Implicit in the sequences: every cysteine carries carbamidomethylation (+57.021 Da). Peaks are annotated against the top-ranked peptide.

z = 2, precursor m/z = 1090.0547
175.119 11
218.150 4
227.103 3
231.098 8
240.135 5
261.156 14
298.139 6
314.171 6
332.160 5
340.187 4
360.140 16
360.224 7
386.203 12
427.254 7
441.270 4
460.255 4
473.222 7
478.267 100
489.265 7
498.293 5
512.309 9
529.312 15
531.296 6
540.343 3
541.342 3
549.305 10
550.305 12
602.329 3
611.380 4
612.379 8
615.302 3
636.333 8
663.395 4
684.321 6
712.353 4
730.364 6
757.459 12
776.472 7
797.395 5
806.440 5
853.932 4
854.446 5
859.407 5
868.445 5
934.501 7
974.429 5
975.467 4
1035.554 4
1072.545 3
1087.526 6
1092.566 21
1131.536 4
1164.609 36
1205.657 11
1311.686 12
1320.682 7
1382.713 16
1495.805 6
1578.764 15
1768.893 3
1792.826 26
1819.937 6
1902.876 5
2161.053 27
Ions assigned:
ion	m/z
y2	261.156
y4	460.255
y5	531.296
y6	602.329
y11	1164.609
y12	1311.686
y13	1382.713
y14	1495.805
y17	1768.893
b3	298.139
b7	684.321
b8	797.395
b9	868.445
Interpretation: APEIGSEIAFPSLQHAAQANK
Chance of being right: 90%
Bond coverage: 10 of 20
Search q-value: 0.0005
Protein's organism: Nematostella vectensis
Observed mass: 2178.095 Da
Order not fixed by the main ion series: A1-E3, G5-E7, P11-H15, Q18-A19, N20-K21

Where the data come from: The sample was sourced from Nematostella vectensis. Proteins were cut into peptides with trypsin. Which instrument? Q Exactive. Note that fragments of known charge are reported as if singly charged.